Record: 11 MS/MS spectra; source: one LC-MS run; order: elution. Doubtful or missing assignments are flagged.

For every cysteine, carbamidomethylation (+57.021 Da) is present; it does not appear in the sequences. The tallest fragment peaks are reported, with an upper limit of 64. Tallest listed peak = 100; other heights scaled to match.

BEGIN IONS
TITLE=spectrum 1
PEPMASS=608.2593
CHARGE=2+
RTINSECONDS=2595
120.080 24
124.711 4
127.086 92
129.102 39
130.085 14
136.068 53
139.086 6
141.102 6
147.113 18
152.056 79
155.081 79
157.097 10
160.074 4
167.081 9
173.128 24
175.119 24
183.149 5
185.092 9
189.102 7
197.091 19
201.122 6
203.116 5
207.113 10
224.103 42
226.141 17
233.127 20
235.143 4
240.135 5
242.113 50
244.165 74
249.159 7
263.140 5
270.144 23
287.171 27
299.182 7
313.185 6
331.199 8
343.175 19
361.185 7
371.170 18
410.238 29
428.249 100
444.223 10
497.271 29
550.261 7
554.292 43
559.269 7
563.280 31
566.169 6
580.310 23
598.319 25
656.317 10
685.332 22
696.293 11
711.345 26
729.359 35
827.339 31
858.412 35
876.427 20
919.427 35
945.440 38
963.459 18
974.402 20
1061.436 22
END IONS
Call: GPSFMTS[+79.9663]PSPK
P(correct): 95%
Mass error: -0.2 ppm
Organism: Homo sapiens
Matched peaks:
428.249 y4
127.086 a2
155.081 b2
244.165 y2
242.113 b3
224.103 b3-H2O
129.102 y1-H2O
729.359 y7-H3PO4
827.339 y7
410.238 y4-H2O
497.271 y5-H3PO4
598.319 y6-H3PO4
120.080 F immonium
1061.436 y9
974.402 y8
876.427 y8-H3PO4
147.113 y1
371.170 b4-H2O
963.459 y9-H3PO4
130.085 y1-NH3
696.293 y6
157.097 int(PS-CO)
167.081 int(PS-H2O)
185.092 int(PS)
331.199 y3
559.269 prec-H3PO4^2+
313.185 y3-H2O

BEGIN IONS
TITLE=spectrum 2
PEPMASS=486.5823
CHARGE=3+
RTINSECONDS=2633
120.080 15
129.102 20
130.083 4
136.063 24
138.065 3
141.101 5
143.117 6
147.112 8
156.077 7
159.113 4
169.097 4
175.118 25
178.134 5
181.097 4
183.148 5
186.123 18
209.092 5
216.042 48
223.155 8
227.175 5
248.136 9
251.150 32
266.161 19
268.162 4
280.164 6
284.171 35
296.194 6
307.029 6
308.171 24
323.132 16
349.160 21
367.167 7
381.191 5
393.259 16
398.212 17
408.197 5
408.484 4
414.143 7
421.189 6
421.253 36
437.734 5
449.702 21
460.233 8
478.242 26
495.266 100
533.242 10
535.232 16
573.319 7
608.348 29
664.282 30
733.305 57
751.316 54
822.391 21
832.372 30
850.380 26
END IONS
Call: HLGIY[+79.9663]SVLPNHK
P(correct): 99%
Mass error: +1.6 ppm
Organism: Homo sapiens
Matched peaks:
495.266 y4
733.305 b6-H2O
751.316 b6
216.042 Y(ph) immonium
421.253 b4
284.171 y2
251.150 b2
664.282 b5
832.372 b7-H2O
608.348 y5
850.380 b7
478.242 y4-NH3
308.171 b3
349.160 int(PNH)
822.391 a7
129.102 y1-H2O
266.161 y2-H2O
398.212 y3
393.259 a4
248.136 y4^2+
147.112 y1
223.155 a2
414.143 int(GIY[+79.9663])
381.191 y3-NH3

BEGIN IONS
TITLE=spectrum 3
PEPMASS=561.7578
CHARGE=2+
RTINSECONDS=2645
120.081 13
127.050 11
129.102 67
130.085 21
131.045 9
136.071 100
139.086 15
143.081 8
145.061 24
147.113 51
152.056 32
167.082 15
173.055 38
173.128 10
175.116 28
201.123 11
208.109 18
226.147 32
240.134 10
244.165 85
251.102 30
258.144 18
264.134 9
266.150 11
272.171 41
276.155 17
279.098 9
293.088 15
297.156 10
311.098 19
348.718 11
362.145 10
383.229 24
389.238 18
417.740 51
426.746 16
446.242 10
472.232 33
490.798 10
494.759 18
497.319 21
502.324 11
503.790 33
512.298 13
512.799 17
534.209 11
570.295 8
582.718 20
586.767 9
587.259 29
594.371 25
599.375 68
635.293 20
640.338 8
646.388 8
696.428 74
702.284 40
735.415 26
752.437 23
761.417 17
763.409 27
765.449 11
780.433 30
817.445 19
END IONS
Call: DGSS[+79.9663]PPLLEK
P(correct): 98%
Mass error: +0.4 ppm
Organism: Homo sapiens
Matched peaks:
696.428 y6
599.375 y5
129.102 y1-H2O
147.113 y1
173.055 b2
145.061 a2
383.229 y7-H3PO4^2+
130.085 y1-NH3
389.238 y3
258.144 y2-H2O
276.155 y2
426.746 y8-H3PO4^2+
348.718 y6^2+
765.449 y7-H3PO4
502.324 y4

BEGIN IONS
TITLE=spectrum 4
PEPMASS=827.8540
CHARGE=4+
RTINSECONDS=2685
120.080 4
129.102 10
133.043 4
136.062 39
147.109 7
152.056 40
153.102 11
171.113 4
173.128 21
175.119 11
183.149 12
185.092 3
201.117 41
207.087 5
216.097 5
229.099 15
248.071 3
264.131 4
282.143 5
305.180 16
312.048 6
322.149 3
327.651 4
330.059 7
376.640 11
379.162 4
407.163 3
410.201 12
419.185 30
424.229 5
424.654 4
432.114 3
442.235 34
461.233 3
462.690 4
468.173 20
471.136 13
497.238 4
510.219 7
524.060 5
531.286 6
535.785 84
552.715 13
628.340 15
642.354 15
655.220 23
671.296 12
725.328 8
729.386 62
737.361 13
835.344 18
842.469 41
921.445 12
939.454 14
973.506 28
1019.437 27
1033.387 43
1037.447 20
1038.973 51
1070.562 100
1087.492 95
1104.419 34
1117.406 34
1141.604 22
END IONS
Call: SPHS[+79.9663]PS[+79.9663]PIATPPSQSSSCSDAPMLSTVHSAK
P(correct): 65%
Other candidates: S[+79.9663]PHS[+79.9663]PSPIATPPSQSSSCSDAPMLSTVHSAK (prob. 20%)
The peaks do not settle the modification site.
Organism: Homo sapiens
Matched peaks for the leading candidate:
1070.562 y10
1087.492 y21^2+
535.785 y10^2+
729.386 y7
1038.973 y20^2+
842.469 y8
1117.406 b10-H2O
442.235 y4
973.506 y9
655.220 b6-H3PO4
1141.604 y11
1037.447 b10-H3PO4
305.180 y3
229.099 int(PM)
642.354 y6
471.136 b4-H2O
410.201 int(PPSQ)
376.640 b7-H3PO4^2+
129.102 y1-H2O
725.328 y21^3+
424.229 y4-H2O
282.143 int(PPS)
216.097 int(SQ)
133.043 C(cam) immonium
264.131 int(PPS-H2O)
248.071 int(SC)
185.092 b2
322.149 b3

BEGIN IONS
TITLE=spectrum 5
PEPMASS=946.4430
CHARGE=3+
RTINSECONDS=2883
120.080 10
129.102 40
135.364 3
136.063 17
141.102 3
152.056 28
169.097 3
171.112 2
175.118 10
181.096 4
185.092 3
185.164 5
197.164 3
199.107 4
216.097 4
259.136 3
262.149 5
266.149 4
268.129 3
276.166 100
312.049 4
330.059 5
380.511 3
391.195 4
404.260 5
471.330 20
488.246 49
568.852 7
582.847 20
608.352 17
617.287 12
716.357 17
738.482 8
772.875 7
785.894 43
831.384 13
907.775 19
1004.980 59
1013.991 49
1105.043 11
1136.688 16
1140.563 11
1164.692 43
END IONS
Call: KLGPGRPLPTFPTSECTS[+79.9663]DVEPDTR
P(correct): 50%
Other candidates: KLGPGRPLPTFPTS[+79.9663]ECTSDVEPDTR (prob. 15%); KLGPGRPLPTFPTSECT[+79.9663]SDVEPDTR (prob. 15%)
The peaks do not settle the modification site.
Organism: Homo sapiens
Matched peaks for the leading candidate:
276.166 y2
488.246 y4
1164.692 b11
582.847 b11^2+
716.357 y6
1136.688 a11
831.384 y7
617.287 y5
175.118 y1
120.080 F immonium
181.096 int(PT-H2O)
199.107 int(PT)
391.195 y3
141.102 b3-H2O^2+
259.136 y2-NH3
171.112 int(LG)

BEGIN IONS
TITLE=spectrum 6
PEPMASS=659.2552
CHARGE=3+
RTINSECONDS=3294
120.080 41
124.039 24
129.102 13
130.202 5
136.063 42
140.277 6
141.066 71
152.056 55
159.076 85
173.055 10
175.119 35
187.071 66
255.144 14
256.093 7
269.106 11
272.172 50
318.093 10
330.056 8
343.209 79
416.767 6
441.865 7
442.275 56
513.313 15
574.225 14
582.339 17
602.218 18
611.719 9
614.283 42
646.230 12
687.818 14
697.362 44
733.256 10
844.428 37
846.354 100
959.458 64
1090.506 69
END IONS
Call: GESDDFHMDFDS[+79.9663]AVAPR
P(correct): 99%
Mass error: -0.9 ppm
Organism: Homo sapiens
Matched peaks:
846.354 y15-H3PO4^2+
159.076 a2
343.209 y3
1090.506 y10-H3PO4
187.071 b2
959.458 y9-H3PO4
442.275 y4
272.172 y2
697.362 y7-H3PO4
614.283 y11-H3PO4^2+
120.080 F immonium
844.428 y8-H3PO4
175.119 y1
582.339 y6-H3PO4
513.313 y5
255.144 y2-NH3
687.818 y12-H3PO4^2+
269.106 int(HM)
318.093 int(SDD)
256.093 b3-H2O

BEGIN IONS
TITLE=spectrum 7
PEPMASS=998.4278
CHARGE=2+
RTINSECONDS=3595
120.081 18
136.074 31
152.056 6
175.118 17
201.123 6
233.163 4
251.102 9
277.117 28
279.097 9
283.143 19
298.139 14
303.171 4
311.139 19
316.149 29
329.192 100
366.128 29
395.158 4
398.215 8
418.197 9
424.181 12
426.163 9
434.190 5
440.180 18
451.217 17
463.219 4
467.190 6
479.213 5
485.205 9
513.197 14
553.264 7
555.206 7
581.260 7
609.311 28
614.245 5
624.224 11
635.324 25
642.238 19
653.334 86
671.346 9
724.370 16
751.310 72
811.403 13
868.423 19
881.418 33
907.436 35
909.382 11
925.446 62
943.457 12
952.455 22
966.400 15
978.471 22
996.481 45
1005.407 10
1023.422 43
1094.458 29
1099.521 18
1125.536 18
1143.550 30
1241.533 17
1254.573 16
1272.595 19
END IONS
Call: ISDYFEFAGGSAPGTS[+79.9663]PGR
P(correct): 98%
Mass error: -0.0 ppm
Organism: Homo sapiens
Matched peaks:
329.192 y3
653.334 y7-H3PO4
751.310 y7
925.446 y11-H3PO4
996.481 y12-H3PO4
1023.422 y11
136.074 Y immonium
1143.550 y13-H3PO4
1094.458 y12
366.128 int(SDY)
316.149 b3
277.117 int(FE)
1272.595 y14-H3PO4
868.423 y10-H3PO4
311.139 int(YF)
283.143 int(YF-CO)
440.180 int(YFE)
120.081 F immonium
175.118 y1
451.217 a4
1241.533 y13
724.370 y8-H3PO4
966.400 y10
513.197 int(SDYF)
298.139 b3-H2O
811.403 y9-H3PO4
909.382 y9
1005.407 y11-H2O
251.102 int(DY-CO)
426.163 int(DYF)
279.097 int(DY)
398.215 y4-H3PO4
555.206 int(DYFE)
201.123 b2
479.213 b4

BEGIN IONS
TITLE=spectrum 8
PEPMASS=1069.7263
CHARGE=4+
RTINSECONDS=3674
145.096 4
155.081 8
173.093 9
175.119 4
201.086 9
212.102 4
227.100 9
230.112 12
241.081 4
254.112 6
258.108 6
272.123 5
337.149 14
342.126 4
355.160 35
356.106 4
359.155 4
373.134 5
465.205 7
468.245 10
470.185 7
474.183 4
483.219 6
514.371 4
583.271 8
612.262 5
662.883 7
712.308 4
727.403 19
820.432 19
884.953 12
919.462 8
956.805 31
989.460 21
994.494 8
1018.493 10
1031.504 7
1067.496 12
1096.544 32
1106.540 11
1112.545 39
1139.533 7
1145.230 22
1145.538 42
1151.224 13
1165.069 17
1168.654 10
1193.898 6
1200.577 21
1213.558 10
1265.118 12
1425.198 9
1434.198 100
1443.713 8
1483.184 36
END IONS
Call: EAATQEDPEQLPELEAHGVS[+79.9663]ES[+79.9663]EGEERPVAEEEILLR
P(correct): 85%
Mass error: -0.5 ppm
Organism: Homo sapiens
Matched peaks:
355.160 b4-H2O
820.432 y14^2+
727.403 y12^2+
1067.496 y18-H3PO4^2+
884.953 y15^2+
1168.654 y10
468.245 int(PEQL)
173.093 a2
201.086 b2
919.462 y16-H3PO4^2+
470.185 int(QEDP)
662.883 y11^2+
483.219 b5-H2O
254.112 b3-H2O
612.262 b6-H2O
272.123 b3
373.134 int(QED)
514.371 y4
175.119 y1
474.183 int(TQED)
359.155 int(TQE)
342.126 int(EDP)

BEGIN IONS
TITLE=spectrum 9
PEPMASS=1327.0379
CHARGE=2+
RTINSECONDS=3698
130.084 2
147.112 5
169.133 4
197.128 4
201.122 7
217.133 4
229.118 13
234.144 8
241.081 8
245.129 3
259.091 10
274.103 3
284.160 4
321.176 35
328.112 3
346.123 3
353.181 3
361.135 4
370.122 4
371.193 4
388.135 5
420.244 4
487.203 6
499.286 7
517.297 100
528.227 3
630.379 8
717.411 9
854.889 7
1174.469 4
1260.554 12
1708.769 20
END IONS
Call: VEEESTGDPFGFDS[+79.9663]DDESLPVSSK
P(correct): 85%
Mass error: -1.0 ppm
Organism: Homo sapiens
Matched peaks:
517.297 y5
321.176 y3
1708.769 y16-H3PO4
229.118 b2
1260.554 y12-H3PO4
259.091 int(EE)
717.411 y7
630.379 y6
234.144 y2
241.081 int(EE-H2O)
499.286 y5-H2O
854.889 y16-H3PO4^2+
201.122 a2
487.203 b4
147.112 y1
388.135 int(EEE)
361.135 int(STGD)
284.160 int(PVS)
217.133 int(PF-CO)
420.244 y4
370.122 int(EEE-H2O)
169.133 int(PV-CO)
197.128 int(PV)
371.193 int(PVSS)
274.103 int(TGD)
328.112 int(EES-H2O)
346.123 int(EES)
245.129 int(PF)
130.084 y1-NH3

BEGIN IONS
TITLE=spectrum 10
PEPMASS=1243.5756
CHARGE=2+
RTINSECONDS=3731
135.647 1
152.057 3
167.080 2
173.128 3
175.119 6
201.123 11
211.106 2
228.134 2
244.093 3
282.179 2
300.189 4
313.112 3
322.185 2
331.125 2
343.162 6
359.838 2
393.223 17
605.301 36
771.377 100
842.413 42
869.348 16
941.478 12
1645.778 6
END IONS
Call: SLVQDSLSTNSSDLVAPS[+79.9663]PDAFR
P(correct): 90%
Mass error: -0.3 ppm
Organism: Homo sapiens
Matched peaks:
771.377 y7-H3PO4
842.413 y8-H3PO4
605.301 y5
393.223 y3
869.348 y7
941.478 y9-H3PO4
201.123 b2
175.119 y1
343.162 int(VQD)
1645.778 y16-H3PO4
300.189 b3
173.128 a2
244.093 int(QD)
313.112 int(QDS-H2O)
228.134 int(VQ)
322.185 y2
331.125 int(QDS)
282.179 b3-H2O

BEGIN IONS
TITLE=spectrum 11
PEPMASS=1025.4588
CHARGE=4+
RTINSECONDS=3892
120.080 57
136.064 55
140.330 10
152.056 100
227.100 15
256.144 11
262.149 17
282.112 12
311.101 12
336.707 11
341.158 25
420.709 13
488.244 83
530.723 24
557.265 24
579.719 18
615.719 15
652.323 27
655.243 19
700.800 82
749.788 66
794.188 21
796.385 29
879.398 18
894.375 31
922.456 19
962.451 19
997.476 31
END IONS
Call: QSHFPETLGPPSASSPESPVLAASPEPWGPS[+79.9663]PAAS[+79.9663]PESR
P(correct): 60%
Matched peaks:
488.244 y4
700.800 y13-H3PO4^2+
749.788 y13^2+
120.080 F immonium
997.476 b9
894.375 y8
796.385 y8-H3PO4
341.158 int(PWG)
557.265 y5-H3PO4
530.723 y10-H3PO4^2+
922.456 b8-H2O
655.243 y5
579.719 y10^2+
262.149 y2
227.100 int(PE)

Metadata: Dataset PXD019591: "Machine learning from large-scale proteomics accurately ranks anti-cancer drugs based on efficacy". Sample origin: Homo sapiens. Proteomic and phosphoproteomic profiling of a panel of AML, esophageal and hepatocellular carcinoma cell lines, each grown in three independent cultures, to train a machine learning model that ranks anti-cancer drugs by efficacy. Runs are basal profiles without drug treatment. Urea lysis, trypsin digestion, Oasis HLB desalting, TiO2 phosphopeptide enrichment; LC-MS/MS on Dionex UltiMate 3000 with Q Exactive Plus, 60 min gradient, data-dependent HCD acquisition. Proteins were digested with trypsin. The spectra were recorded on Q Exactive Plus.